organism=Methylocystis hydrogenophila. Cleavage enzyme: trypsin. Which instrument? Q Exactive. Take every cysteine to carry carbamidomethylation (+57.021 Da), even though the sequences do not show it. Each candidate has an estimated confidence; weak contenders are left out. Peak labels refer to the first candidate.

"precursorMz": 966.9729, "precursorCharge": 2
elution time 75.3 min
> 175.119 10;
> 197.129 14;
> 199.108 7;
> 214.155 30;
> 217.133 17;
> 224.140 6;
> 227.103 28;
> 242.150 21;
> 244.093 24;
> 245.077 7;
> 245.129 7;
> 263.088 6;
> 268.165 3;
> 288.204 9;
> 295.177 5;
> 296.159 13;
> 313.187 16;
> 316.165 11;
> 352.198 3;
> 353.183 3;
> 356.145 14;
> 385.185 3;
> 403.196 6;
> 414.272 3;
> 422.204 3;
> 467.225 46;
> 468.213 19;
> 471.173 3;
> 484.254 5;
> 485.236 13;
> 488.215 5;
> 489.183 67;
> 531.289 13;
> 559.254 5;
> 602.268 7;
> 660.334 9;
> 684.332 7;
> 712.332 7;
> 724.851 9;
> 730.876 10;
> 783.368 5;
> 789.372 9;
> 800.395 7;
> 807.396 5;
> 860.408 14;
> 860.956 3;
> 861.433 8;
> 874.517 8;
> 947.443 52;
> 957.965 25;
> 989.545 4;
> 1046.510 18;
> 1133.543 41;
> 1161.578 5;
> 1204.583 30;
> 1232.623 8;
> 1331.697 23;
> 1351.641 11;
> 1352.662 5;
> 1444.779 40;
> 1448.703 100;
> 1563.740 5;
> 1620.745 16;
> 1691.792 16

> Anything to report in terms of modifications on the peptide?
No, none to report.

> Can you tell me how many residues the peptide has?
Residue count: 19.

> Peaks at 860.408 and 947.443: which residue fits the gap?
The step is 87.035; serine (S) has residue mass 87.032 and matches it.

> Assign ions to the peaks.
y1 +R (175.119); y2 +L (288.204); y5 +GGE (531.289); y6 +E (660.334); y7 +E (789.372); y8 +A (860.408); y9 +S (947.443); y10 +V (1046.510); y11 +S (1133.543); y12 +A (1204.583); y13 +F (1351.641); y14 +P (1448.703); y14++ (724.851); y15 +D (1563.740); y16 +G (1620.745); y17 +A (1691.792); b2 +QL (242.150); b3 +A (313.187); b5 +GD (485.236); b8 +PFA (800.395); b2-H2O (224.140); b3-H2O (295.177); b3-NH3 (296.159); b4-H2O (352.198); b4-NH3 (353.183); b5-H2O (467.225); b5-NH3 (468.213); b7-NH3 (712.332); b8-NH3 (783.368); a2 (214.155); prec-H2O++ (957.965); int. PF-CO (217.133); int. AGD (244.093); int. PF (245.129); int. PFA (316.165); int. PFAS (403.196)

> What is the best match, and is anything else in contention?
QLAGDPFASVSAEEGGELR (confidence 90%)

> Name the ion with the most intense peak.
The signal at m/z 1448.703 is annotated y14: the last 14 residues (PFASVSAEEGGELR), charge 1+.

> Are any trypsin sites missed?
Zero missed sites.

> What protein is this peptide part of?
30S ribosomal protein S1 (EHO51_09570, A0A3G8M774, Methylocystis rosea), residues 444 to 462 (other genes whose proteins hold it: 1).